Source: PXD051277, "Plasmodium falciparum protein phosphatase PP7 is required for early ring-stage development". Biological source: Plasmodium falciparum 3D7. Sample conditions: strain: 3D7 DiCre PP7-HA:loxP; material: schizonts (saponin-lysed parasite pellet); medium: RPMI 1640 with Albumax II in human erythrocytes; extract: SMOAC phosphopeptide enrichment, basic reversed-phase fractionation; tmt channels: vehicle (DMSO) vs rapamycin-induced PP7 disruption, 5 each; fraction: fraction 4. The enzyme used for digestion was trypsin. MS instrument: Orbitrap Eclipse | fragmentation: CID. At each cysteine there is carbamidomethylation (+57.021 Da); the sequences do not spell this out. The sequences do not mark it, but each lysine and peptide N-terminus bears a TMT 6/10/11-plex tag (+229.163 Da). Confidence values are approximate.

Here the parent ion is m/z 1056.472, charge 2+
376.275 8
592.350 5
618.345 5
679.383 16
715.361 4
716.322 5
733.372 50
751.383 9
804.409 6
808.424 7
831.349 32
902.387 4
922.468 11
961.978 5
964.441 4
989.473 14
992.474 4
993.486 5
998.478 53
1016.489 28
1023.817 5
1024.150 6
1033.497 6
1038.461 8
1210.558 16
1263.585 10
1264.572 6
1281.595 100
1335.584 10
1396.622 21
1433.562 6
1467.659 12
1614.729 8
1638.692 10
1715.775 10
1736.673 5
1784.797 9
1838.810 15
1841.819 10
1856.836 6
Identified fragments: 376.28 y1; 592.35 y3; 679.38 y4; 808.42 y5; 922.47 y6; 1210.56 y8; 1281.60 y9; 1396.62 y10; 1467.66 y11; 1614.73 y12; 1715.78 y13; 716.32 b4; 831.35 b5; 902.39 b6; 1433.56 b10; 1736.67 b13; 1033.50 y7-NH3; 1263.59 y9-H2O; 1264.57 y9-NH3; 618.35 b4-H3PO4; 733.37 b5-H3PO4; 804.41 b6-H3PO4; 964.44 b7-H3PO4; 1335.58 b10-H3PO4; 1638.69 b13-H3PO4
Match: S(+79.97)TFADACQNESSEK (high)
Modified residues: phosphorylation on S1 | Calculated mass: 2110.9284 Da | Bonds covered: 11 of 13 | Protein's organism: Plasmodium falciparum | Neutral mass: 2110.929 Da | Order not fixed by the main ion series: C7-Q8, S12-E13